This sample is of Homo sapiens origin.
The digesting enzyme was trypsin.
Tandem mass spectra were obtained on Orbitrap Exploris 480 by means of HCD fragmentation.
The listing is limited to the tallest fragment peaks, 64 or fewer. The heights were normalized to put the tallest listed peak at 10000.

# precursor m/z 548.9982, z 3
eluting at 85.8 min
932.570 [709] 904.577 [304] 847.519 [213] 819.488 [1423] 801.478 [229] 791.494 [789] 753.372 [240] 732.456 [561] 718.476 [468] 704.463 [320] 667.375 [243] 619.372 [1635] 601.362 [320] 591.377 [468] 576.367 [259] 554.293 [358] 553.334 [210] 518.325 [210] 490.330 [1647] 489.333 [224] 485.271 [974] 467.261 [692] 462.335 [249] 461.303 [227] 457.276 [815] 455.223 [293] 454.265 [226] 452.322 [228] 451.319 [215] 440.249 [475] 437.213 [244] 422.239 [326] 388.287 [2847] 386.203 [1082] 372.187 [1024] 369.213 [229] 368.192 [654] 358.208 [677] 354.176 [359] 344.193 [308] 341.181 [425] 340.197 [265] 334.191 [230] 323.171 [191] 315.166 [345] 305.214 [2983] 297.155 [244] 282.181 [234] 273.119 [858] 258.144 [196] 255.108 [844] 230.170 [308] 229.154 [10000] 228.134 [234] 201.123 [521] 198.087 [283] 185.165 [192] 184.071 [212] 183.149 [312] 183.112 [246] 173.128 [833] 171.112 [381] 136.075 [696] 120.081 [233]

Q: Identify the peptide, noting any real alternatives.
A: LGGSAVISLEGK(+304.21)PL
Confidence in the match: 99%

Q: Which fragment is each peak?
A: b2 at 171.112, b3 at 228.134, y2 at 229.154, internal-SAV at 258.144, internal-GGSA at 273.119, b4-H2O at 297.155, intact tag at 305.214, b4 at 315.166, a5 at 358.208, b5-H2O at 368.192, b5 at 386.203, a6 at 457.276, b6-H2O at 467.261, b6 at 485.271, internal-EGK(+304.21)-H2O at 601.362, internal-EGK(+304.21) at 619.372, b8-H2O at 667.375, y4 at 718.476, internal-LEGK(+304.21) at 732.456, y5 at 847.519

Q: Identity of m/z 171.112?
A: m/z: 171.112 | Ion: b2 | Description: the first 2 residues (LG), charge 1+